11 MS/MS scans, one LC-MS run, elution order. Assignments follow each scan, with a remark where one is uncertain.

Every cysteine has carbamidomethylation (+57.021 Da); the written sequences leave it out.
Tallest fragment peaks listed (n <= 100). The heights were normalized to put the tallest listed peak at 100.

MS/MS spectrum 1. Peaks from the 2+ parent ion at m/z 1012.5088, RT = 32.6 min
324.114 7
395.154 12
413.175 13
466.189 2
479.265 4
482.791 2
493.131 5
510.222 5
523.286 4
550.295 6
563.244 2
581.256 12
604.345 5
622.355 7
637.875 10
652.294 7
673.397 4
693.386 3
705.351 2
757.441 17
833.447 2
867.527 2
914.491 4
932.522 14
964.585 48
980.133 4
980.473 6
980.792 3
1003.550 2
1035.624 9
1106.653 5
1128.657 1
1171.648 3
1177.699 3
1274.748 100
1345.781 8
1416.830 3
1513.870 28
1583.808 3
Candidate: NKLVPLPACLRT(+79.97)AM(+15.99)TDK
P(correct): 50%
Runners-up: NKLVPLPACLRTAM(+15.99)T(+79.97)DK - 5%
The fragments leave the site open.
Identified fragments for the first candidate:
* 510.222 = y(4)
* 563.244 = y(5)-H2O
* 581.256 = y(5)
* 673.397 = b(12)-H3PO4++
* 1106.653 = b(10)
* 1345.781 = b(12)-H3PO4
* 1416.830 = b(13)-H3PO4

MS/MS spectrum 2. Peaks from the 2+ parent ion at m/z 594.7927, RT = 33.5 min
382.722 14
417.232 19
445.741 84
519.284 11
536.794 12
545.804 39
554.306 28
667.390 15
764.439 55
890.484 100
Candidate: SLGS(+79.97)PLLHER
P(correct): 90%
Theoretical neutral mass: 1187.5700 Da | Precursor error: +0.7 ppm | Explained intensity: 94% | Bonds covered: 3 of 9
Identified fragments:
* 382.722 = y(6)++
* 417.232 = y(7)-H3PO4++
* 445.741 = y(8)-H3PO4++
* 545.804 = prec-H3PO4++
* 554.306 = y(4)
* 667.390 = y(5)
* 764.439 = y(6)
* 890.484 = y(8)-H3PO4

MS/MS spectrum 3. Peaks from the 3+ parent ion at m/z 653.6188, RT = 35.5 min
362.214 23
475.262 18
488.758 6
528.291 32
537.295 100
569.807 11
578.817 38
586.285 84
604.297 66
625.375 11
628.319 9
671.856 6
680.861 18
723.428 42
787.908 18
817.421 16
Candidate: S(+79.97)TDVGFTPPSS(+79.97)PPTRPR
P(correct): 25%
Runners-up: STDVGFT(+79.97)PPSS(+79.97)PPTRPR - 10%; ST(+79.97)DVGFTPPSS(+79.97)PPTRPR - 10%; S(+79.97)TDVGFTPPS(+79.97)SPPTRPR - 5%
The fragments leave the site open.
Identified fragments for the first candidate:
* 362.214 = y(6)++
* 537.295 = y(10)-H3PO4++
* 586.285 = y(10)++
* 723.428 = y(6)

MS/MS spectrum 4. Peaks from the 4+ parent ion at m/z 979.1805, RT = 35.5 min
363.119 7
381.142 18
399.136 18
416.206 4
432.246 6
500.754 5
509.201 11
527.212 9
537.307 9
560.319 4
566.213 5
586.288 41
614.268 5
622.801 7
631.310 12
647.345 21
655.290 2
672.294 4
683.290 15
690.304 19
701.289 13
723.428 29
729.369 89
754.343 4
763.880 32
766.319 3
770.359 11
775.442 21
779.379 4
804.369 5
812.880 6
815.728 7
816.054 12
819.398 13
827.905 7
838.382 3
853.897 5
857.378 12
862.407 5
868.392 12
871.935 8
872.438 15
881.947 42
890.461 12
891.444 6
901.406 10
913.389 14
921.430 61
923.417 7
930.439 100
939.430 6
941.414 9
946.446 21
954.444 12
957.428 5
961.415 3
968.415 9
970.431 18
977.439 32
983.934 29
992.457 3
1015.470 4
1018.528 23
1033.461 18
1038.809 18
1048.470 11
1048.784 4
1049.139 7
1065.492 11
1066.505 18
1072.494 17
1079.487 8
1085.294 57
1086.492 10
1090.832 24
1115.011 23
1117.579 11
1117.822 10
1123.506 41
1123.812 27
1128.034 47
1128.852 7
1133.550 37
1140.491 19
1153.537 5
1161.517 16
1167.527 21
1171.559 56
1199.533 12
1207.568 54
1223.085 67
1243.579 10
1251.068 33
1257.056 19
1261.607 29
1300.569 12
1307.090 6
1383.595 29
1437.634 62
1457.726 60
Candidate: unidentified

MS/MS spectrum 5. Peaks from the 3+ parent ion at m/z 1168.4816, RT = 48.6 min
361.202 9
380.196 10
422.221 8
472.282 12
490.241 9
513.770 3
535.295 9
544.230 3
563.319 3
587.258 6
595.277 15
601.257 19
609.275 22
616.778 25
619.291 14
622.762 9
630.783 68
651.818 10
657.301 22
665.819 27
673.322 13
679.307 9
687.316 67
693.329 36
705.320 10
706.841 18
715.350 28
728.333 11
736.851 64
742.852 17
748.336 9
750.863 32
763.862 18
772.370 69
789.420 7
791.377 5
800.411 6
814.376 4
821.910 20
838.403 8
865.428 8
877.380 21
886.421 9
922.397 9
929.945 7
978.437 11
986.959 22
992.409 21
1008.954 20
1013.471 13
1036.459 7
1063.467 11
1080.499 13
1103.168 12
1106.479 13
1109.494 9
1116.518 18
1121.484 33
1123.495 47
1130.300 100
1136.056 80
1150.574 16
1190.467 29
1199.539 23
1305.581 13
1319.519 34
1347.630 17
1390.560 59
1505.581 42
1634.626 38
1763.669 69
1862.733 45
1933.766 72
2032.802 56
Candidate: unidentified

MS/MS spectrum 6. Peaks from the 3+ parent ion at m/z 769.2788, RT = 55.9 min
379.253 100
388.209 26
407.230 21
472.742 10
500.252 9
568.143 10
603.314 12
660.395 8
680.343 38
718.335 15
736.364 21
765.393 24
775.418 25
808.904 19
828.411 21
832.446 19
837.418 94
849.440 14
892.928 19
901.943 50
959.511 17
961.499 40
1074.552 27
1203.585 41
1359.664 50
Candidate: no confident match

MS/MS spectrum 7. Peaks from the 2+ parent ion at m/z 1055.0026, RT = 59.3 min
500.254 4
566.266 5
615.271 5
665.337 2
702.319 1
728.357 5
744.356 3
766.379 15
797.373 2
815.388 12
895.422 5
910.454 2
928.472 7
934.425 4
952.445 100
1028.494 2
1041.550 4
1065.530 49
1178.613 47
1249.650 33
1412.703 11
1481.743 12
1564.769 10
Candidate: TVLDTS(+79.97)YALIGETVNNYR
P(correct): 60%
Runners-up: TVLDT(+79.97)SYALIGETVNNYR - 20%; T(+79.97)VLDTSYALIGETVNNYR - 15%
The fragments leave the site open.
Identified fragments for the first candidate:
* 566.266 = y(4)
* 665.337 = y(5)
* 766.379 = y(6)
* 895.422 = y(7)
* 952.445 = y(8)
* 1065.530 = y(9)
* 1178.613 = y(10)
* 1249.650 = y(11)
* 1412.703 = y(12)
* 1481.743 = y(13)-H3PO4

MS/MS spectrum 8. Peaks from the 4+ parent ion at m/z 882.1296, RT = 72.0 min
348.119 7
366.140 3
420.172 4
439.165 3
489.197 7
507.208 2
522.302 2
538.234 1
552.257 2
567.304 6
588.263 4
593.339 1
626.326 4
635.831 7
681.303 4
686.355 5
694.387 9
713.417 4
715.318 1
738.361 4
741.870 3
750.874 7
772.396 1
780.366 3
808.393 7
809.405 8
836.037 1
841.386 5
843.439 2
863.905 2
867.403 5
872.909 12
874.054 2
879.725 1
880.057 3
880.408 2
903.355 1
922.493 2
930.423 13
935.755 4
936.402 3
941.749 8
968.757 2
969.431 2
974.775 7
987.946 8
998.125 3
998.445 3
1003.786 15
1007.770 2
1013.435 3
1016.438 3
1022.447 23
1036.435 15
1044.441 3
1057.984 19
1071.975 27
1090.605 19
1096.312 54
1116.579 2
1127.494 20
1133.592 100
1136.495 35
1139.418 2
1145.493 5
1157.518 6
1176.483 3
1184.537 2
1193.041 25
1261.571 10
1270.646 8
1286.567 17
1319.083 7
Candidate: unknown

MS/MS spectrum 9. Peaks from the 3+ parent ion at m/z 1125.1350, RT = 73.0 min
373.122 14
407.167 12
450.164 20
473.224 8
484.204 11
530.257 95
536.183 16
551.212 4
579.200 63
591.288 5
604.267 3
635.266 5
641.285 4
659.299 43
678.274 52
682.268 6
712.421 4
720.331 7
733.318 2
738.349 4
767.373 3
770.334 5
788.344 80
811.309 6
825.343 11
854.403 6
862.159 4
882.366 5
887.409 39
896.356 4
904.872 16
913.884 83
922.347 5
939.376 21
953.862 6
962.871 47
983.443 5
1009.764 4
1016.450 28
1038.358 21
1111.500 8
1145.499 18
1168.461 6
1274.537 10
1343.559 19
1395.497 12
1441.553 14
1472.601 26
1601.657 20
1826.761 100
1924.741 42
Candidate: unidentified

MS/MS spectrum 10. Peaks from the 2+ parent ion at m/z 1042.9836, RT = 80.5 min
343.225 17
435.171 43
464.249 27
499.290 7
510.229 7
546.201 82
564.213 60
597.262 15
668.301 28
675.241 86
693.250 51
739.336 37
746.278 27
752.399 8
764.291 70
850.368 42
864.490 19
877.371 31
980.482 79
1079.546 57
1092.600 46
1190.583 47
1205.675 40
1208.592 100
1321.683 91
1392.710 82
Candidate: (-17.03)-QMGYTEAIEVIQAASS(+79.97)PVK
P(correct): 95%
Runners-up: (-17.03)-QMGYTEAIEVIQAAS(+79.97)SPVK - 5%
The fragments leave the site open.
Theoretical neutral mass: 2083.9537 Da | Precursor error: -0.5 ppm | Explained intensity: 83% | Bonds covered: 10 of 18
Identified fragments for the first candidate:
* 499.290 = y(5)-H3PO4
* 510.229 = y(4)
* 546.201 = b(5)-H2O
* 564.213 = b(5)
* 597.262 = y(5)
* 668.301 = y(6)
* 675.241 = b(6)-H2O
* 693.250 = b(6)
* 739.336 = y(7)
* 746.278 = b(7)-H2O
* 764.291 = b(7)
* 850.368 = y(8)-NH3
* 877.371 = b(8)
* 980.482 = y(9)
* 1079.546 = y(10)
* 1190.583 = y(11)-H2O
* 1208.592 = y(11)
* 1321.683 = y(12)
* 1392.710 = y(13)

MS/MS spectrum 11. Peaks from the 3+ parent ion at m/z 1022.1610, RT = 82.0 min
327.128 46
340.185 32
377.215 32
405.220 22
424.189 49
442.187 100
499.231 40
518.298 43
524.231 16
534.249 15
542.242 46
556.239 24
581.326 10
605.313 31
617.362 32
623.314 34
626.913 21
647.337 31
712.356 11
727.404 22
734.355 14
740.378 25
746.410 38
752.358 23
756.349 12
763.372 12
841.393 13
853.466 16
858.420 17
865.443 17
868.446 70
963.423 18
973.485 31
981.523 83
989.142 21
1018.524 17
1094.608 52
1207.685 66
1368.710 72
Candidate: not identified

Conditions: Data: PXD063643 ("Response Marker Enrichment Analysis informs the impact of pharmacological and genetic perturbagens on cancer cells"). Species of origin: Homo sapiens. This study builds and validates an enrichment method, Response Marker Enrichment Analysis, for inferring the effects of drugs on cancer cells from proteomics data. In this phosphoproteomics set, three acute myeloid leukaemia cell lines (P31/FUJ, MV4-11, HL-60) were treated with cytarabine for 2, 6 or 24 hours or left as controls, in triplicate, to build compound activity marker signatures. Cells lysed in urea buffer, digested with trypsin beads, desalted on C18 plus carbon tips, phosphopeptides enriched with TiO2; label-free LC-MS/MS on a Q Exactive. Sample details: strain: P31/FUJ; material: acute myeloid leukaemia cell line cells; health: acute myeloid leukaemia; treatment: cytarabine; dose: 2 µM; time: 24 h; extract: phosphopeptide enrichment (TiO2). The peptides come from proteins digested with trypsin. Which instrument? Q Exactive.